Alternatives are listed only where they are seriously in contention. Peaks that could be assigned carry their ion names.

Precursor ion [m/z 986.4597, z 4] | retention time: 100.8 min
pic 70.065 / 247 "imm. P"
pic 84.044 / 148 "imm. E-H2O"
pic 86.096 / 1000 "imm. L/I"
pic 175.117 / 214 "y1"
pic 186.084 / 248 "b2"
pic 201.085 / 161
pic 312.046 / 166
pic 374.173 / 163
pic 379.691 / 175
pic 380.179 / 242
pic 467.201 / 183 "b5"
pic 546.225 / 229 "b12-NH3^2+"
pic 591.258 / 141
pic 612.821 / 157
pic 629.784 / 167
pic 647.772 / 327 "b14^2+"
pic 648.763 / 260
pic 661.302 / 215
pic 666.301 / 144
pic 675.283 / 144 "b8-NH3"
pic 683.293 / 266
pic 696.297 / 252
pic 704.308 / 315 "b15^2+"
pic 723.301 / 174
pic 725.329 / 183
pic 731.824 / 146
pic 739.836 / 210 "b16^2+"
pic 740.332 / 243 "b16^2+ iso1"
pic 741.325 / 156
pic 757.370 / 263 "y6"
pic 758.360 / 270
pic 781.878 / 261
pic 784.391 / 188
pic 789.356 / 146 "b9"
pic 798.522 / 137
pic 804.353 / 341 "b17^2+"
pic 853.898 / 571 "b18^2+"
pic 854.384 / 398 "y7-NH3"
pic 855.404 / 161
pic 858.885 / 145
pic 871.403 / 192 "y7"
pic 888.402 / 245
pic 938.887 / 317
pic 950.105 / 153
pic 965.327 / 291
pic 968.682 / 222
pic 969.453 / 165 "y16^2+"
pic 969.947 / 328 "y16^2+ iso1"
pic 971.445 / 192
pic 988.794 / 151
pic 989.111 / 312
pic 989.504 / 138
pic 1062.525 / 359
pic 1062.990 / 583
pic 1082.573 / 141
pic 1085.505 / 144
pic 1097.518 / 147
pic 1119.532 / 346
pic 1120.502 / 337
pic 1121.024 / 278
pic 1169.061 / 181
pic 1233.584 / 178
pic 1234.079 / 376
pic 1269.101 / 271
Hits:
* ANSGHPGAPMGMADIAEVLWNDFLQHNPTNPNWANR - fairly high
PTMs: none | Elemental formula: C172H252N52O52S2 | Calculated mass: 3941.8115 Da | Bond coverage: 12 of 35 | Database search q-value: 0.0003 | From protein: Transketolase (tkt, G4T0K3) | Neutral mass: 3941.810 Da | Order taken from the database: A1-N2, S3-H5, P6-P9, M10-D14, L19-W20, N21-T29, P31-N35

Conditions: Organism of origin: Methylotuvimicrobium alcaliphilum 20Z. Recorded for this sample: material: cells; medium: Pi medium with methane. The digestion used trypsin. Spectra from 6550 iFunnel Q-TOF LC/MS.